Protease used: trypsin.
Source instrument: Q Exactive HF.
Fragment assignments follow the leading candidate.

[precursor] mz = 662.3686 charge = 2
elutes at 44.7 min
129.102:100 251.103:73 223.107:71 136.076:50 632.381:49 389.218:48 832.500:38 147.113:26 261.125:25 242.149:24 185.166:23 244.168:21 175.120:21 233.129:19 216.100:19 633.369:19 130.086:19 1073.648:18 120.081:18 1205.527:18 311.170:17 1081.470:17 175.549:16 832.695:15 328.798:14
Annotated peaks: y(1) +K = 147.11 | y(2) +P = 244.17 | y(5) +PYK = 632.38 | y(7) +SL = 832.50 | y(9) +LQ = 1073.65 | b(2) +SY = 251.10 | y(1)-H2O = 129.10 | y(1)-NH3 = 130.09 | a(2) = 223.11 | int(QS) = 216.10 | int(PY-CO) = 233.13 | int(PY) = 261.13 | int(PYK) = 389.22 | imm Y = 136.08
Possible sequences:
* SYLQSLPYKPK | almost certain, 99%
PTMs: none | Formula: C63H98N14O17 | Monoisotopic mass: 1322.7234 Da | Precursor error: -0.6 ppm | Intensity explained: 74% | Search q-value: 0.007 | Observed mass: 1322.723 Da | Order taken from the database: S1-Y2, L3-Q4, S5-L6, P7-K9